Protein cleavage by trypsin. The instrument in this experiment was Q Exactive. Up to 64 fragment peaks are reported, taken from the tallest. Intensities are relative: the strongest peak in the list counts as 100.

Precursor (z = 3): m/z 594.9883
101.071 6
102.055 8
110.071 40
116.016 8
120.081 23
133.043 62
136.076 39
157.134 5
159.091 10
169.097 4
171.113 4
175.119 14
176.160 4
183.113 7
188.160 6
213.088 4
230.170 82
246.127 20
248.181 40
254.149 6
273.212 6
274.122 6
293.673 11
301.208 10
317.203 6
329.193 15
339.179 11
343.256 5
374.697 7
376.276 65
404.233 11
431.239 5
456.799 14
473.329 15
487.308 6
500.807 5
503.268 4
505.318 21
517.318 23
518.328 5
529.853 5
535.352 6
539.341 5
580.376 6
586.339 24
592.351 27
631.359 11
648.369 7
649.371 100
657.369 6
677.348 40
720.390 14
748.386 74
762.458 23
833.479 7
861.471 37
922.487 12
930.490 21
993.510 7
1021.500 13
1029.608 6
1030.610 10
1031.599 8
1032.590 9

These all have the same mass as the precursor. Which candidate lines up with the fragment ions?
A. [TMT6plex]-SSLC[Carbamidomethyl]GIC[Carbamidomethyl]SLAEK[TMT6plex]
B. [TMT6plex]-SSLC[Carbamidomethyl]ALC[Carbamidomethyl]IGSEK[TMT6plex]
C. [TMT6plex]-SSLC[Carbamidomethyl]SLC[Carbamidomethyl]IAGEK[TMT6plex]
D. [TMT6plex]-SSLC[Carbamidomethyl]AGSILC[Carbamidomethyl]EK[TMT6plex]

Answer: B, [TMT6plex]-SSLC[Carbamidomethyl]ALC[Carbamidomethyl]IGSEK[TMT6plex]. Counting the matched b and y ions gives 6 for A, 13 for B, 6 for C and 7 for D.

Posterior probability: 99%
Ions assigned: y1 376.28, y2 505.32, y3 592.35, y4 649.37, y5 762.46, y6 922.49, b1 317.20, b2 404.23, b3 517.32, b4 677.35, b5 748.39, b6 861.47, b7 1021.50, y2-H2O 487.31, y4-H2O 631.36, a5 720.39, a6 833.48, a7 993.51, internal IG 171.11, internal LC[Carbamidomethyl]-CO 246.13, internal LC[Carbamidomethyl] 274.12, E immonium 102.06, C(cam) immonium 133.04, whole tag 230.17